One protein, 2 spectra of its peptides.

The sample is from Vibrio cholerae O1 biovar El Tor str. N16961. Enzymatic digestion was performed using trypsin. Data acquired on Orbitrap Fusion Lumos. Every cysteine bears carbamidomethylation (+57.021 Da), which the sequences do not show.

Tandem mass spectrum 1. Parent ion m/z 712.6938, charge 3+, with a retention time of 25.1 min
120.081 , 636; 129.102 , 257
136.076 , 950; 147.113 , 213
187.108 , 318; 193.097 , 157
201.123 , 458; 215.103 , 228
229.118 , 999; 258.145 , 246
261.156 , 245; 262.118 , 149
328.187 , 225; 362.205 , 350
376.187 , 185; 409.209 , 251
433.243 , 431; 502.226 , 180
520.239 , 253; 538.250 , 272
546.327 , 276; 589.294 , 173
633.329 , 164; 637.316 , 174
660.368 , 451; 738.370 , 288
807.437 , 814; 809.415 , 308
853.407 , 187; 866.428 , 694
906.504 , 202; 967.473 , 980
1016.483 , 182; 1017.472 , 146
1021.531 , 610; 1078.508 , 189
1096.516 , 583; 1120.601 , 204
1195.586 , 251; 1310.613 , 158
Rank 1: SGIFDLYGYVDVFNLATNK, 99%
Assignments:
120.081 immonium F
129.102 y_1-H2O
136.076 immonium Y
147.113 y_1
187.108 VD-CO internal
215.103 VD internal
258.145 b_3
261.156 y_2
262.118 FN internal
362.205 y_3
376.187 IFD internal
433.243 y_4
502.226 b_5-H2O
520.239 b_5
546.327 y_5
633.329 b_6
660.368 y_6
807.437 y_7
853.407 b_8
866.428 y_15++
906.504 y_8
1016.483 b_9
1021.531 y_9
1120.601 y_10
Probable co-eluting peptide: LDVETGATVEFDK/2 at m/z 712.35, with b_2 229.118, b_3 328.187, y_3 409.209, y_4 538.250, y_5 637.316, y_6 738.370, y_9 967.473, y_10 1096.516, y_11 1195.586, y_12 1310.613

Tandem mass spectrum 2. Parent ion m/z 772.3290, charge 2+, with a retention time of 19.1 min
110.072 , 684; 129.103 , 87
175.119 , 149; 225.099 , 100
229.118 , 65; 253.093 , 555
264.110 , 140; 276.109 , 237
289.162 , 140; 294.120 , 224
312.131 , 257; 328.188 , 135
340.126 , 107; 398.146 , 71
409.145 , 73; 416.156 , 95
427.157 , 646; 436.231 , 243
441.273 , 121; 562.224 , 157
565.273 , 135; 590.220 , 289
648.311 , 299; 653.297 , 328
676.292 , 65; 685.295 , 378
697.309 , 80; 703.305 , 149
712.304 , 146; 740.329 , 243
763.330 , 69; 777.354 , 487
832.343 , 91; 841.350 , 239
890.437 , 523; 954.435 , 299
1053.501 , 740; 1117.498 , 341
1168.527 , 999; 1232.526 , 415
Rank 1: SSHDYLEM[+15.9949]EFGGR, 99%
Assignments:
110.072 immonium H
175.119 y_1
225.099 SH internal
253.093 HD internal
289.162 y_3
294.120 b_3-H2O
312.131 b_3
340.126 SHD internal
409.145 b_4-H2O
416.156 HDY internal
427.157 b_4
436.231 y_4
562.224 a_5
565.273 y_5
590.220 b_5
648.311 y_6-CH4SO
653.297 y_11-CH4SO++
676.292 y_11-H2O++
685.295 y_11++
703.305 b_6
712.304 y_6
740.329 p-CH4SO++
763.330 p-H2O++
777.354 y_7-CH4SO
832.343 b_7
841.350 y_7
890.437 y_8-CH4SO
954.435 y_8
1053.501 y_9-CH4SO
1117.498 y_9
1168.527 y_10-CH4SO
1232.526 y_10

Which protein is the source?
Outer membrane protein OmpK (VC_2305, Q9KPR1).

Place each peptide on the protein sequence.
SSHDYLEMEFGGR (81-93), SGIFDLYGYVDVFNLATNK (94-112).

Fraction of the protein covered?
Coverage by residue: 32 of 296 (11%).